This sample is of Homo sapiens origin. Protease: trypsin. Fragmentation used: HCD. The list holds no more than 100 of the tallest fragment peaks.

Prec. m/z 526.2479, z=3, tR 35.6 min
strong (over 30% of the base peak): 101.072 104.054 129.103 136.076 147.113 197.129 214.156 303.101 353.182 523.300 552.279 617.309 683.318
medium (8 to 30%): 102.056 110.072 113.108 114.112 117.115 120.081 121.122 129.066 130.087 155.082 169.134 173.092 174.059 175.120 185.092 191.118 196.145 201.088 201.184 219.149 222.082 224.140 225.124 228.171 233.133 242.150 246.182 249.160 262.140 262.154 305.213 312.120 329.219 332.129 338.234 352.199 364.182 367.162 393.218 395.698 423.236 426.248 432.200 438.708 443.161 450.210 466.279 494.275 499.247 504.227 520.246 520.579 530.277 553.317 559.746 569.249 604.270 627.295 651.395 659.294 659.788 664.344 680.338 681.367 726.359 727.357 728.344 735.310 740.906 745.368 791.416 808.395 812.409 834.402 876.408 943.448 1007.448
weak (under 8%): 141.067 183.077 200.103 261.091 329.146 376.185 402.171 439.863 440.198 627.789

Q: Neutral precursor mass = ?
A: Subtract 1.00728 from the m/z and multiply the result by 3: 1575.722 Da.

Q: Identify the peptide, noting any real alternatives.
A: QLQAEMMQSHM[Oxidation]VK (very high, 99%)

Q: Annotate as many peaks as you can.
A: 101.072 is a1; 102.056 is immonium E; 104.054 is immonium M; 110.072 is immonium H; 129.103 is y1-H2O; 130.087 is y1-NH3; 147.113 is y1; 173.092 is AE-CO internal; 183.077 is AE-H2O internal; 200.103 is QA internal; 201.088 is AE internal; 214.156 is a2; 224.140 is b2-H2O; 225.124 is b2-NH3; 228.171 is y2-H2O; 242.150 is b2; 246.182 is y2; 261.091 is EM internal; 329.146 is QAE internal; 329.219 is y3-CH4SO; 332.129 is AEM internal; 352.199 is b3-H2O; 353.182 is b3-NH3; 364.182 is y6-H2O++; 393.218 is y3; 423.236 is b4-H2O; 438.708 is y7++; 466.279 is y4-CH4SO; 504.227 is y8++; 520.246 is precursor-H2O+++; 520.579 is precursor-H2O+++ isotope; 530.277 is y4; 552.279 is b5-H2O; 559.746 is y9-H2O++; 604.270 is y10++; 617.309 is y5; 659.294 is y11-H2O++; 659.788 is y11-NH3++; 681.367 is y6-CH4SO; 683.318 is b6-H2O; 727.357 is y6-H2O; 728.344 is y6-NH3; 745.368 is y6; 812.409 is y7-CH4SO; 876.408 is y7; 943.448 is y8-CH4SO; 1007.448 is y8